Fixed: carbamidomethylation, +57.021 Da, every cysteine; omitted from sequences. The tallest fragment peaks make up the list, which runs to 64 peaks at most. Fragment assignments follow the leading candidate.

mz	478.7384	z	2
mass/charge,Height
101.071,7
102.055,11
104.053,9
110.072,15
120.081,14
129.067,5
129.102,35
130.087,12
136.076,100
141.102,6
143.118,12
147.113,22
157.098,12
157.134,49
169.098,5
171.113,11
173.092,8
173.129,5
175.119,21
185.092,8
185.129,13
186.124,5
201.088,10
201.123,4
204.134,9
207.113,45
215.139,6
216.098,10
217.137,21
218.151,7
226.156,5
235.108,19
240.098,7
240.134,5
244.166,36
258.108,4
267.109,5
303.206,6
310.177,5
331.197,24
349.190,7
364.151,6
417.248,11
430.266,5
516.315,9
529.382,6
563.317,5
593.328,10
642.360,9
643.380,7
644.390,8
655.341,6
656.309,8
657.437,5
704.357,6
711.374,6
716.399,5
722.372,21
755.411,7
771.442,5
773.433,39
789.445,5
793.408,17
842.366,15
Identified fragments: -
Proposed peptide: not identified

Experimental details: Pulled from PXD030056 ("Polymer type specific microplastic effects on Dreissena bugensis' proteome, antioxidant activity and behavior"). Species: Dreissena rostriformis bugensis. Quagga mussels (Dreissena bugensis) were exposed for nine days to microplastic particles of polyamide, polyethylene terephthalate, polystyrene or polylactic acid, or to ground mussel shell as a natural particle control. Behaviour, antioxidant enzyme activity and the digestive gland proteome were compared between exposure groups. Sample details: material: digestive gland. The digestion used trypsin. Tandem mass spectra were obtained on Q Exactive HF-X.